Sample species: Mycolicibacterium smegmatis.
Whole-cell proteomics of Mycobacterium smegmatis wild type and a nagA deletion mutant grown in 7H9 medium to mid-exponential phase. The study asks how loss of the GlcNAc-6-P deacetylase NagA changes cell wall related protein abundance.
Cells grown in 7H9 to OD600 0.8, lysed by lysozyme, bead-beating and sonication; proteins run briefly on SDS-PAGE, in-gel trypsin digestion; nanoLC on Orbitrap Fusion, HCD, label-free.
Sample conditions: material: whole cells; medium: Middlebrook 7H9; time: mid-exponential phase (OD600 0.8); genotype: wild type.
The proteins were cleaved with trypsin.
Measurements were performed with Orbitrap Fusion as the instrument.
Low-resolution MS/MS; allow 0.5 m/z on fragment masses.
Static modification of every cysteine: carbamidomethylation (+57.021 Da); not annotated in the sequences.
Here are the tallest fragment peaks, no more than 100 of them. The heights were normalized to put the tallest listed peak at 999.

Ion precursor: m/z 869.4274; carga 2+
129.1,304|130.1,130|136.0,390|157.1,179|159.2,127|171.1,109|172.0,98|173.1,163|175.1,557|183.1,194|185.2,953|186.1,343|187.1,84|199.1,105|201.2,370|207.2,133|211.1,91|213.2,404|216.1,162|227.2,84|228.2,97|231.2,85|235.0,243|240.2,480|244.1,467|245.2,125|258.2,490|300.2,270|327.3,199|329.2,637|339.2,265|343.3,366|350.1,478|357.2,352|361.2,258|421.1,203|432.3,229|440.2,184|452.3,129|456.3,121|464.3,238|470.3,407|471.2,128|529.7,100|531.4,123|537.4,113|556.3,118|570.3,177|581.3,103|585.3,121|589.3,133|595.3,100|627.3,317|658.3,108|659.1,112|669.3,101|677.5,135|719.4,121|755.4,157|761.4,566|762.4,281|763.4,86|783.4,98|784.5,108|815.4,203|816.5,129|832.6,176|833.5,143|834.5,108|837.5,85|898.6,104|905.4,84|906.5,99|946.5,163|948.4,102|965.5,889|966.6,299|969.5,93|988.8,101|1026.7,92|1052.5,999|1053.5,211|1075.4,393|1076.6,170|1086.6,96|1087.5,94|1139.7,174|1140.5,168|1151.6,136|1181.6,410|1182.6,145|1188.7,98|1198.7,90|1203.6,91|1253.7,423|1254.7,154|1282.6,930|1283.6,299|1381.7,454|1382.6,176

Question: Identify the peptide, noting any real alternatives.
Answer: ISGVVTESPLQYCER
P(correct): 0.99
Runners-up: none close

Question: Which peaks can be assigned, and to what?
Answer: 1052.5: y8, 1282.6: y10, 965.5: y7, 329.2: a4, 175.1: y1, 258.2: b3, 240.2: b3-H2O, 1381.7: y11, 1181.6: y9, 136.0: imm(Y), 201.2: b2, 357.2: b4, 627.3: y4, 1283.6: y10 isotope, 966.6: y7 isotope, 339.2: b4-H2O, 464.3: y3, 1053.5: y8 isotope, 183.1: b2-H2O, 1382.6: y11 isotope, 173.1: a2, 755.4: y5 or b8-H2O, 1182.6: y9 isotope, 456.3: b5

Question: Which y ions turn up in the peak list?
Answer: y1, y3, y4, y7, y8, y9, y10 and y11.

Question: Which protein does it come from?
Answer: L-threonine dehydratase (ilvA, I7FDH8), residues 30 to 44.